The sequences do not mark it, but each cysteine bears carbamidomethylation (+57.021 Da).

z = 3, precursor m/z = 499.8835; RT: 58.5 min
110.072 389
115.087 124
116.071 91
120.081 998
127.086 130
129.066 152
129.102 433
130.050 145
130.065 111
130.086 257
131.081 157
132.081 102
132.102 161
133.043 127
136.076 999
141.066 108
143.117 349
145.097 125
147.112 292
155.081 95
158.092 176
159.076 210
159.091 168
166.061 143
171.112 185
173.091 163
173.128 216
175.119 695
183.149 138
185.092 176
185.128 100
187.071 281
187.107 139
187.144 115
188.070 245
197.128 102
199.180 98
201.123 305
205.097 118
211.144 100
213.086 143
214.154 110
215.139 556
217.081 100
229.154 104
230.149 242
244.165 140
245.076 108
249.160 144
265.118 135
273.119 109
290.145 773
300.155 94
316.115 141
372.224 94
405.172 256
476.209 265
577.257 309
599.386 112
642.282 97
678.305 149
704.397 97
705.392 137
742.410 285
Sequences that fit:
1) LGEEFDETTADDR | almost certain
Modifications: none
Precursor mass error: +1.3 ppm
Intensity explained: 32%
Bond coverage: 8 of 12
Residues the ladder does not order: L1-G2, E4-E7
What each peak is:
110.072 389 none
115.087 124 none
116.071 91 none
120.081 998 imm F
127.086 130 none
129.066 152 none
129.102 433 none
130.050 145 none
130.065 111 none
130.086 257 none
131.081 157 none
132.081 102 none
132.102 161 none
133.043 127 none
136.076 999 none
141.066 108 none
143.117 349 a2
145.097 125 none
147.112 292 none
155.081 95 none
158.092 176 y1-NH3
159.076 210 none
159.091 168 none
166.061 143 none
171.112 185 b2
173.091 163 none
173.128 216 none
175.119 695 y1
183.149 138 none
185.092 176 none
185.128 100 none
187.071 281 none
187.107 139 none
187.144 115 none
188.070 245 none
197.128 102 none
199.180 98 none
201.123 305 none
205.097 118 none
211.144 100 none
213.086 143 none
214.154 110 none
215.139 556 none
217.081 100 none
229.154 104 none
230.149 242 none
244.165 140 none
245.076 108 none
249.160 144 none
265.118 135 none
273.119 109 y2-NH3
290.145 773 y2
300.155 94 b3
316.115 141 int. GEE
372.224 94 none
405.172 256 y3
476.209 265 y4
577.257 309 y5
599.386 112 none
642.282 97 none
678.305 149 y6
704.397 97 none
705.392 137 none
742.410 285 none

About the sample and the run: Sampled organism(s): Danio rerio. Protease used: trypsin. Acquisition was done on Q Exactive.